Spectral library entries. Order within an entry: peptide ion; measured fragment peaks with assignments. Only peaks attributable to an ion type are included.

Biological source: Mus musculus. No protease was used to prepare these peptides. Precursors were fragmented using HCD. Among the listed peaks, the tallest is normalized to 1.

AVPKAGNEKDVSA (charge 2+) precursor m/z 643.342
143.118;0.370 <a2>
171.113;0.137 <b2>
177.087;0.141 <y2>
187.108;0.071 <internal-VS>
215.103;0.025 <internal-DV>
226.155;0.298 <internal-PK>
276.156;0.022 <y3>
297.193;0.061 <internal-PKA>
467.298;0.022 <b5>
505.768;0.059 <b10²⁺>
509.763;0.065 <y10²⁺>
519.278;0.026 <y5>
549.284;0.076 <y11-H2O²⁺>
555.301;0.026 <b11²⁺>
558.289;1.000 <y11²⁺>
597.300;0.048 <internal-PKAGNE>
607.823;0.025 <y12²⁺>
801.375;0.026 <y8-H2O>
819.385;0.072 <y8>
890.423;0.168 <y9>
1018.518;0.038 <y10>
1115.571;0.146 <y11>
P(correct): 99%

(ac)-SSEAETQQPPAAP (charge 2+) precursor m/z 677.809
102.056;0.068 <a1>
116.071;1.000 <y1>
130.050;0.169 <b1>
169.098;0.093 <y2-H2O>
187.108;0.335 <y2>
195.113;0.061 <internal-PP>
199.072;0.323 <b2-H2O>
201.087;0.095 <internal-EA>
217.082;0.199 <b2>
230.114;0.099 <internal-TQ>
240.135;0.185 <y3-H2O>
266.151;0.290 <internal-PPA>
288.119;0.061 <internal-SEA>
328.115;0.278 <b3-H2O>
337.188;0.543 <y4-H2O>
346.125;0.485 <b3>
355.198;0.139 <y4>
358.173;0.096 <internal-TQQ>
399.152;0.061 <b4-H2O>
417.163;0.488 <b4>
452.251;0.749 <y5>
546.206;0.167 <b5>
629.242;0.074 <b6-H2O>
647.253;0.108 <b6>
885.361;0.076 <b8-H2O>
903.371;0.080 <b8>
P(correct): 99%

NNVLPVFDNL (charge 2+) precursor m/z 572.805
120.081;0.448 <F immonium>
132.102;0.113 <y1>
212.067;0.193 <b2-NH3>
229.094;0.867 <b2>
229.119;0.105 <y2-NH3>
246.145;0.122 <y2>
300.167;0.087 <a3>
311.135;0.111 <b3-NH3>
328.162;1.000 <b3>
344.197;0.093 <internal-PVF>
377.146;0.056 <internal-FDN>
441.246;0.161 <b4>
459.224;0.233 <internal-PVFD>
704.362;0.112 <y6>
P(correct): 99%

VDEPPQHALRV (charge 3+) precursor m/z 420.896
102.055;0.056 <E immonium>
110.072;0.112 <H immonium>
187.108;0.187 <a2>
195.113;0.032 <internal-PP>
215.103;0.188 <b2>
217.082;0.122 <internal-DE-CO>
226.119;0.121 <internal-PQ>
245.077;0.108 <internal-DE>
274.187;0.041 <y2>
323.172;0.032 <internal-PPQ>
387.271;0.031 <y3>
410.743;0.236 <y7²⁺>
458.308;0.091 <y4>
459.269;1.000 <y8²⁺>
514.786;0.196 <y9-H2O²⁺>
581.304;0.080 <y10²⁺>
595.367;0.162 <y5>
723.426;0.046 <y6>
820.478;0.216 <y7>
917.531;0.079 <y8>
P(correct): 99%